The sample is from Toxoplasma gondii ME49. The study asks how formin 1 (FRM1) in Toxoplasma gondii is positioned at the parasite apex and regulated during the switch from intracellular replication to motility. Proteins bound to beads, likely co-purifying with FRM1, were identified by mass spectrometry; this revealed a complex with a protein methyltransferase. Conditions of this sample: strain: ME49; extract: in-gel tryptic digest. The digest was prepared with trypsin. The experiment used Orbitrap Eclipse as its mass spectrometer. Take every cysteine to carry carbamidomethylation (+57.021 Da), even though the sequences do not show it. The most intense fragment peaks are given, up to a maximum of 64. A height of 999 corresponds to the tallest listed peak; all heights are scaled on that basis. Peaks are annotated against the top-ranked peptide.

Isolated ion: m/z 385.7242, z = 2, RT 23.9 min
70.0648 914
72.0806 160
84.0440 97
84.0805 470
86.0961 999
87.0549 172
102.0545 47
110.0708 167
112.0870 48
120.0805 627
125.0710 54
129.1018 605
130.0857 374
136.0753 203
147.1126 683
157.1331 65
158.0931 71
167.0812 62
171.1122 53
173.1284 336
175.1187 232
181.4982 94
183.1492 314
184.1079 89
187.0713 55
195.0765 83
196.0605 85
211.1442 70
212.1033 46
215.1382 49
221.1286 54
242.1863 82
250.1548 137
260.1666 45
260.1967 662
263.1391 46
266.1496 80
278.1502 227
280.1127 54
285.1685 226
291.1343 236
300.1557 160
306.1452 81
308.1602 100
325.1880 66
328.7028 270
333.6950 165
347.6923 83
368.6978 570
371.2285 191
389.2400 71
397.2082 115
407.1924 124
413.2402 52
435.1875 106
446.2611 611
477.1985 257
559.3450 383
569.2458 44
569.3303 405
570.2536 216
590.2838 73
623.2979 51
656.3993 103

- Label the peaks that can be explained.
  imm L/I: 86.0961
imm P: 70.0648
y1: 147.1126
y2: 260.1967
y4: 446.2611
y1-18: 129.1018
imm K-17: 84.0805
y5: 559.3450
y1-17: 130.0857
int. PI-28: 183.1492
y6^2+: 328.7028
y3-18: 371.2285
a1: 87.0549
int. IGE: 300.1557
int. PIGE: 397.2082
y6: 656.3993
b3-17: 308.1602
imm E-18: 84.0440
a2: 184.1079
b2-17: 195.0765
y2-18: 242.1863
y3: 389.2400
int. PI: 211.1442
b3: 325.1880
int. GE: 187.0713
int. IG: 171.1122
int. IGEL: 413.2402
imm E: 102.0545
b2: 212.1033

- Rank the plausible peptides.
  NPIGELK
Est. probability: 99%
Also possible: nothing close

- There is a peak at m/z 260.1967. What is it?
  m/z 260.1967, ion y2, the last 2 residues (LK), charge 1+.

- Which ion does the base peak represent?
  The peak at m/z 86.0961 belongs to imm L/I, i.e. the immonium ion of leucine or isoleucine.